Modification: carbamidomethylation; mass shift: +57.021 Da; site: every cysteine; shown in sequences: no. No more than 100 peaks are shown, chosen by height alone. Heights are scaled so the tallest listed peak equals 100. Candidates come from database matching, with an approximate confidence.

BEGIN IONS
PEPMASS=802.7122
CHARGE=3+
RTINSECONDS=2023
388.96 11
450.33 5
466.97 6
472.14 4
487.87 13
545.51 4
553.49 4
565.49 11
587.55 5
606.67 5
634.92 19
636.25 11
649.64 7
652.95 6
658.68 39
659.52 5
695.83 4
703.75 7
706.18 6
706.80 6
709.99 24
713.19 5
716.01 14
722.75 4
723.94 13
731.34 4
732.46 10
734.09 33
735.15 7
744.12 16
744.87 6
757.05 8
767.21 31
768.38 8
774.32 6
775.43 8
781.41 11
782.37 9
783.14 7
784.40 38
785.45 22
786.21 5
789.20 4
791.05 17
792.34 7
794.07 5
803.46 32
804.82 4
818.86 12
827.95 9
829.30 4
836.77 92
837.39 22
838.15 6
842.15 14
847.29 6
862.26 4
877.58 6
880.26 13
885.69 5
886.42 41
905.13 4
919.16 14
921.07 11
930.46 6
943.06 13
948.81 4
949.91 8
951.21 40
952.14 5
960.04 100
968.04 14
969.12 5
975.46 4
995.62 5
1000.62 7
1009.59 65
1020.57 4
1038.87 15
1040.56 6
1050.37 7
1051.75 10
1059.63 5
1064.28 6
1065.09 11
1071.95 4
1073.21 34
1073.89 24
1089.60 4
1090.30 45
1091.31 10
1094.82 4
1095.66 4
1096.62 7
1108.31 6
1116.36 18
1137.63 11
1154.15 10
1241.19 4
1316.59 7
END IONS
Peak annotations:
y6	842.15
y7	943.06
y12^2+	744.12
y14^2+	836.77
y15^2+	886.42
y16^2+	960.04
y17^2+	1009.59
y18^2+	1073.21
b3	388.96
b4	487.87
b5	634.92
b6	734.09
b7	791.05
b8	919.16
b13^2+	732.46
b15^2+	847.29
b16^2+	921.07
b18^2+	1051.75
b19^2+	1116.36
y10^2+ or b12^2+	658.68
b10 or y8	1090.30
b6 M+1	735.15
Shortlist:
1) FIQVFVGKGNPEM[Oxidation]TEM[Oxidation]DFER - almost certain, 99%
Mass error: +4.8 ppm
Share of listed intensity explained: 47%
Bonds covered: 13 of 19
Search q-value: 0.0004
Protein: Glutamate synthase (NADH) large subunit (C8U37_10539, A0A2T5IMV9)
Taxon: Trichococcus patagoniensis
Neutral mass: 2405.115 Da

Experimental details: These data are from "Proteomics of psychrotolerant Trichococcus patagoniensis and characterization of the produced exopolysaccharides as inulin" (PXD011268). The sample material stems from Trichococcus patagoniensis. Experimental condition: strain: DSM 18806T; material: cells; treatment: growth at 30 °C; extract: French press lysate, in-gel tryptic digest; fraction: gel slice a. Proteins were digested with trypsin. For these measurements the instrument was LTQ Orbitrap and fragmentation was done by CID. Fragment masses are of low resolution, good to about 0.5 m/z.